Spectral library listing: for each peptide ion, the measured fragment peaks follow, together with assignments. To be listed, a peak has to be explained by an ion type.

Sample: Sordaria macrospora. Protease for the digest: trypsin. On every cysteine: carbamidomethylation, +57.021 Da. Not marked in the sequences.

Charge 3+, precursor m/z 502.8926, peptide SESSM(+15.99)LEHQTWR
110.071 63 imm H
147.077 43 SS-CO internal
175.072 35 SS internal
175.119 139 y1
189.087 999 a2
199.071 47 b2-H2O
217.082 431 b2
235.075 26 SM(+15.99) internal
286.103 20 b3-H2O
304.096 21 SSM(+15.99)-H2O internal
322.107 91 SSM(+15.99) internal
344.174 17 y2-NH3
361.198 69 y2
419.702 59 y6-H2O(2+)
435.192 20 SSM(+15.99)L internal
462.245 256 y3
485.249 116 y7(2+)
526.767 124 y8-CH4SO(2+)
558.766 128 y8(2+)
570.282 117 y9-CH4SO(2+)
572.293 24 y4-H2O
573.278 44 y4-NH3
590.303 362 y4
602.280 126 y9(2+)
637.291 43 y10-NH3(2+)
727.361 985 y5
838.390 54 y6-H2O
856.406 552 y6
969.488 342 y7
1226.589 938 y10-CH4SO
1272.570 122 y10-H2O
1290.588 597 y10
Match probability: 0.99

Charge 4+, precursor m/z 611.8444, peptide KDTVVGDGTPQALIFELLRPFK
173.056 64 GD internal
185.127 46 AL internal
226.118 430 b2-H2O
244.129 194 b2
272.123 40 VGD internal
277.117 48 FE internal
297.155 272 PQA internal
313.186 67 QAL internal
384.188 46 GTPQ internal
391.234 182 y3
410.239 245 PQAL internal
416.248 40 a4
426.234 55 b4-H2O
444.245 272 b4
515.315 54 a5
523.326 120 PQALI internal
524.646 54 y13(3+)
543.313 165 b5
547.335 197 y4
600.336 114 b6
660.418 267 y5
673.904 73 y11(2+)
715.358 112 b7
754.371 69 b8-H2O
772.376 191 b8
786.468 138 y13(2+)
827.421 60 b16-H2O(2+)
855.423 117 b9-H2O
873.428 145 b9
902.543 295 y7
1049.610 999 y8
1151.567 50 b12-H2O
1162.700 257 y9
1275.771 197 y10
1346.820 118 y11
Match probability: 0.99

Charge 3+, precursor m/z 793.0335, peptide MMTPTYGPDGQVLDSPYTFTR
175.119 65 y1
201.123 45 LD-CO internal
213.087 40 PD internal
229.118 38 LD internal
235.093 127 a2
263.088 188 b2
270.108 77 GPD internal
344.158 117 PTY-H2O internal
362.172 45 PTY internal
364.136 183 b3
398.166 60 PDGQ internal
423.235 48 y3
524.283 144 y4
631.270 81 PTYGPD internal
687.346 134 y5
707.289 127 b6-H2O
725.300 90 b6
764.308 44 b7-H2O
784.398 749 y6
871.432 800 y7
968.439 129 y8-H2O
986.459 999 y8
1081.530 111 y9-H2O
1099.536 677 y9
1161.465 66 b11-H2O
1162.479 75 b11-H2O iso1
1179.479 129 b11
1198.612 234 y10
Match probability: 0.99

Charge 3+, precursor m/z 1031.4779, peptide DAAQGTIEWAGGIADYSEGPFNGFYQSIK
251.102 62 YS internal
258.108 105 b3
260.198 48 y2
274.103 39 SEG internal
347.228 222 y3
359.172 45 PFN internal
386.166 55 b4
416.189 47 GPFN internal
443.187 45 b5
458.260 30 y4-NH3
475.288 108 y4
526.224 155 b6-H2O
544.234 71 b6
638.351 208 y5
639.310 235 b7-H2O
657.319 79 b7
768.355 99 b8-H2O
769.344 56 b8-NH3
785.412 85 y6
786.359 137 b8
842.442 501 y7
954.422 81 b9-H2O
956.482 409 y8
972.439 90 b9
1025.465 103 y19(2+)
1043.476 104 b10
1103.559 170 y9
1139.517 38 b12-H2O
1157.507 119 b12
1183.557 72 y10-NH3
1200.604 776 y10
1240.602 122 y11-NH3
1257.632 999 y11
1270.582 32 b13
1368.654 32 y12-H2O
1369.637 75 y12-NH3
1386.662 255 y12
1456.658 39 b15
1473.707 263 y13
1474.699 301 y13 iso1
1619.713 27 b16
1636.736 61 y14
1751.765 108 y15
1822.798 144 y16
Match probability: 0.99

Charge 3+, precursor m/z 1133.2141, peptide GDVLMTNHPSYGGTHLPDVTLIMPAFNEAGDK
272.124 132 b3
312.155 62 PDV internal
319.161 52 y3
385.208 80 b4
390.198 58 y4
413.203 41 PDVT internal
516.248 38 b5
519.239 35 y5
526.288 88 PDVTL internal
559.251 43 PAFNE internal
633.282 63 y6
639.372 53 PDVTLI internal
780.354 84 y7
840.405 84 a8
851.379 68 y8
868.393 176 b8
930.434 45 y9-H2O
931.422 67 y9-NH3
948.442 999 y9
1046.975 36 b20(2+)
1079.481 609 y10
1095.031 91 b21-NH3(2+)
1103.549 83 b21(2+)
1160.088 65 b22(2+)
1192.566 269 y11
1265.628 47 y24(2+)
1305.652 98 y12
1329.591 35 b13
1406.695 228 y13
1412.634 146 b14-H2O
1430.639 168 b14
1505.755 111 y14
1539.696 358 a15
1549.685 190 b15-H2O
1567.690 726 b15
1652.783 280 a16
1680.778 701 b16
1717.850 737 y16
1830.909 64 y17
1892.858 193 b18
1991.921 131 b19
2074.967 206 b20-H2O
2450.167 129 b23
Match probability: 0.99